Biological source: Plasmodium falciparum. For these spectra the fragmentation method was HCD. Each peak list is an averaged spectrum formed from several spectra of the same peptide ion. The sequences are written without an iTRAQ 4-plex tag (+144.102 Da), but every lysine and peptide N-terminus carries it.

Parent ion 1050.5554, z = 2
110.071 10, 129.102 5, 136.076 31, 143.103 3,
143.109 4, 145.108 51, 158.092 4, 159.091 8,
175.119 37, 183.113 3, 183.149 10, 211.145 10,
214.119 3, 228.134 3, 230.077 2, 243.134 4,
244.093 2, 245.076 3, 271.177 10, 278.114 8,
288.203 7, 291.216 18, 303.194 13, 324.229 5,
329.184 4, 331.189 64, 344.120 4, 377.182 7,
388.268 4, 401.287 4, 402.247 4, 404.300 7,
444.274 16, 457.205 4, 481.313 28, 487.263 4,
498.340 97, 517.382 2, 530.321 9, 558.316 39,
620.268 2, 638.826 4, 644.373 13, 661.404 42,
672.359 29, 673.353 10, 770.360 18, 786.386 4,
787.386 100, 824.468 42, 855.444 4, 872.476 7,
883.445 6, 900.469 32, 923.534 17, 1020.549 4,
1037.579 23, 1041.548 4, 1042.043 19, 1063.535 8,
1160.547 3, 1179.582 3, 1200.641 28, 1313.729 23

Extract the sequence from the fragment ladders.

For the precursor at m/z 1050.5554 in charge state 2+, the neutral mass is 2099.096 Da.

Reading from the C-terminal end, the y series starts at water plus a proton (19.018):
y1 175.119: +156.101 = R
y2 288.203: +113.084 = L/I
y3 401.287: +113.084 = L/I
y4 498.340: +97.053 = P
y5 661.404: +163.064 = Y
y6 824.468: +163.064 = Y
y7 923.534: +99.066 = V
y8 1037.579: +114.045 = N
y9 1200.641: +163.062 = Y
y10 1313.729: +113.088 = L/I
What remains between the final y ion and the whole peptide (MH+)? 786.37 = a gap, left open

b fragments, read from the N-terminus, starting with one proton (1.007):
b1 331.189: +330.182 = W with the terminal +144.10
b2 444.274: +113.085 = L/I
b3 558.316: +114.042 = N
b4 672.359: +114.043 = N
b5 787.386: +115.027 = D
b6 900.469: +113.083 = L/I
b7 1063.535: +163.066 = Y

The peptide that matches is WLNNDIYNVYYPIIR, with a calculated mass of 2099.096 Da. Telling L from I takes more than these masses.

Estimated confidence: secure
Fragment ions: 136.076: Y immonium, 145.108: whole tag, 158.092: y1-NH3, 159.091: W immonium, 175.119: y1, 183.149: internal PI-CO, 211.145: internal PI, 214.119: internal NV, 228.134: internal LN, 230.077: internal ND, 271.177: y2-NH3, 278.114: internal YN, 288.203: y2, 303.194: a1, 324.229: internal PII, 331.189: b1, 344.120: internal NND, 377.182: internal YNV, 401.287: y3, 444.274: b2, 457.205: internal LNND, 481.313: y4-NH3, 498.340: y4, 530.321: a3, 558.316: b3, 644.373: y5-NH3, 661.404: y5, 672.359: b4, 673.353: b4 iso1, 770.360: b5-NH3, 787.386: b5, 824.468: y6, 872.476: a6, 883.445: b6-NH3, 900.469: b6, 923.534: y7, 1020.549: y8-NH3, 1037.579: y8, 1041.548: precursor-H2O++, 1042.043: precursor-NH3++, 1063.535: b7, 1160.547: b8-NH3, 1200.641: y9, 1313.729: y10